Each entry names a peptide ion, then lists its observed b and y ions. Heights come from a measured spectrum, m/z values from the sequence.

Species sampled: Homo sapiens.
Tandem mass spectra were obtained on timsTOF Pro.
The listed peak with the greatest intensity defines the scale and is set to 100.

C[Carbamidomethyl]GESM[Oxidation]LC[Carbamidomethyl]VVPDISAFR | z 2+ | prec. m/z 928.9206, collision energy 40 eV
322.187	10	y2
347.102	11	b3
393.224	16	y3
434.134	10	b4
480.257	11	y4
581.169	12	b5
593.341	20	y5
694.253	16	b6
708.367	9	y6
805.420	100	y7
854.284	13	b7
904.489	26	y8
953.353	16	b8
1003.557	9	y9
1052.421	20	b9
1149.474	5	b10
1163.588	9	y10
1264.501	9	b11
1276.672	7	y11
1377.585	10	b12
1423.707	8	y12
1510.739	9	y13
1535.654	11	b14
1682.722	5	b15

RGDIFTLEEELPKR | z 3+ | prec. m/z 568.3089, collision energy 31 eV
214.130	24	b2
295.158	31	b5^2
303.214	22	y2
329.157	39	b3
345.682	31	b6^2
386.222	23	y6^2
400.267	100	y3
442.241	85	b4
450.743	4	y7^2
507.285	25	y8^2
513.351	34	y4
589.309	65	b5
642.393	85	y5
687.885	17	y11^2
690.357	61	b6
771.436	56	y6
803.441	40	b7
900.479	36	y7
932.484	17	b8
1013.563	27	y8
1061.526	19	b9
1114.610	24	y9
1190.569	14	b10

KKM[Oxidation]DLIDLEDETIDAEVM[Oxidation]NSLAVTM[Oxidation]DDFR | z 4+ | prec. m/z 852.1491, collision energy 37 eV
400.666	68	y6^2
487.273	62	b8^2
519.260	58	b4
552.241	30	y4
673.829	47	b11^2
699.277	9	y5
724.353	100	b12^2
780.895	71	b13^2
800.324	99	y6
830.371	46	y14^2
838.408	36	b14^2
860.455	41	b7
873.927	30	b15^2
899.393	84	y7
923.403	48	y16^2
938.448	44	b16^2
970.430	70	y8
987.982	35	b17^2
1061.500	22	b18^2
1083.514	35	y9
1094.990	40	y19^2
1102.581	42	b9
1162.038	57	b20^2
1254.098	43	b22^2
1560.783	10	b13

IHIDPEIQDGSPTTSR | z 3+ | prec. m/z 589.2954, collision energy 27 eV
251.150	12	b2
262.151	29	y2
281.153	24	y5^2
363.199	34	y3
364.234	37	b3
409.724	33	b7^2
464.246	44	y4
473.753	18	b8^2
474.723	56	y9^2
479.261	64	b4
531.265	43	y10^2
531.267	14	b9^2
561.299	90	y5
576.314	30	b5
595.786	24	y11^2
648.331	37	y6
705.353	72	y7
705.357	100	b6
818.441	43	b7
820.380	64	y8
946.499	28	b8
948.438	42	y9
1061.522	6	y10
1061.526	6	b9
1205.580	11	b11

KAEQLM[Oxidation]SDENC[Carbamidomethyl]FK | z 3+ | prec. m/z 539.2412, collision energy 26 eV
284.631	89	y4^2
294.181	79	y2
454.212	61	y3
457.241	89	b4
568.255	55	y4
570.325	80	b5
580.242	100	y9^2
697.297	37	y5
804.392	82	b7
899.356	14	y7

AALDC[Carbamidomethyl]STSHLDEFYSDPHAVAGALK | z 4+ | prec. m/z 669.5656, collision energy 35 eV
230.150	9	y5^2
256.166	21	b3
260.197	19	y2
331.234	38	y3
371.193	13	b4
383.732	40	y8^2
388.255	28	y4
432.259	100	y9^2
459.293	29	y5
472.201	31	b9^2
489.772	15	y10^2
531.223	15	b5
533.288	45	y11^2
558.361	26	y6
586.256	20	b11^2
614.820	3	y12^2
629.398	89	y7
650.777	26	b12^2
688.354	4	y13^2
766.457	24	y8
810.389	14	y15^2
849.359	15	b15^2
863.510	59	y9
866.931	10	y16^2
935.460	20	y17^2
955.399	21	b17^2
978.537	13	y10
978.976	23	y18^2
1023.929	22	b18^2
1029.500	17	y19^2
1056.478	3	b10
1065.569	21	y11
1073.016	15	y20^2
1228.632	3	y12
1300.547	9	b12
1447.616	7	b13

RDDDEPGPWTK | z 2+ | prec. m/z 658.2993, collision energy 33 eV
248.160	54	y2
272.135	25	b2
387.162	38	b3
434.240	26	y3
502.189	100	b4
531.293	29	y4
588.314	38	y5
631.232	67	b5
685.367	55	y6
728.285	11	b6
785.306	55	b7
814.409	19	y7
882.359	16	b8
929.436	10	y8
1044.463	10	y9
1068.438	33	b9
1169.486	20	b10

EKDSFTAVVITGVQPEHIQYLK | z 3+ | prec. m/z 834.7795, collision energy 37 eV
258.145	87	b2
373.172	43	b3
423.260	30	y3
460.204	47	b4
465.756	63	y7^2
514.282	100	y8^2
551.319	73	y4
578.311	69	y9^2
596.316	73	b11^2
607.272	58	b5
624.827	67	b12^2
656.356	55	y11^2
664.403	47	y5
706.880	59	y12^2
738.391	27	b14^2
763.422	60	y13^2
779.357	37	b7
801.462	60	y6
812.956	96	y14^2
862.491	67	y15^2
878.425	58	b8
948.533	67	y17^2
977.494	46	b9
1022.067	74	y18^2
1027.557	42	y8
1065.583	53	y19^2
1123.097	49	y20^2
1155.616	14	y9
1178.613	10	b21^2
1248.647	26	b12
1254.684	33	y10
1412.753	34	y12

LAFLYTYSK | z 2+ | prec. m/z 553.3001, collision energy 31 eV
332.197	19	b3
397.208	42	y3
445.281	37	b4
498.256	53	y4
661.319	100	y5
774.403	55	y6
921.472	23	y7
992.509	29	y8

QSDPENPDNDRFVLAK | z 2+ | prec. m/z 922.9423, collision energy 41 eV
331.125	100	b3
557.220	34	b5
733.472	75	y6
1112.413	66	b10
1174.621	14	y10

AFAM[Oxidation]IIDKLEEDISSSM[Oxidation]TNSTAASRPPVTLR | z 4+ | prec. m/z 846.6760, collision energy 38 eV
219.113	10	b2
290.150	12	b3
437.185	55	b4
453.741	26	b8^2
463.283	38	y8^2
510.283	45	b9^2
534.320	30	y10^2
550.269	63	b5
574.805	45	b10^2
584.844	59	y11^2
628.359	50	y12^2
639.326	24	b11^2
663.353	43	b6
682.425	36	y6
685.381	63	y13^2
696.839	74	b12^2
735.905	100	y14^2
753.381	32	b13^2
778.380	18	b7
796.897	35	b14^2
809.422	71	y15^2
852.939	84	y16^2
896.455	54	y17^2
906.475	12	b8
939.971	79	y18^2
957.447	15	b17^2
996.513	23	y19^2
1007.971	39	b18^2
1019.559	21	b9
1054.026	30	y20^2
1108.509	13	b20^2
1118.547	28	y21^2
1148.602	12	b10
1183.069	31	y22^2
1239.611	20	y23^2
1277.645	23	b11
1392.672	16	b12
1505.756	10	b13

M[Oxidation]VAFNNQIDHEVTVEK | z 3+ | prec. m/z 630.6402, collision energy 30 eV
276.155	67	y2
476.271	27	y4
478.738	72	y8^2
535.280	57	y9^2
579.260	10	b5
599.309	63	y10^2
704.383	65	y6
713.352	22	y12^2
786.886	100	y13^2
822.405	58	y14^2
841.441	55	y7
871.939	30	y15^2
956.468	26	y8
1069.552	10	y9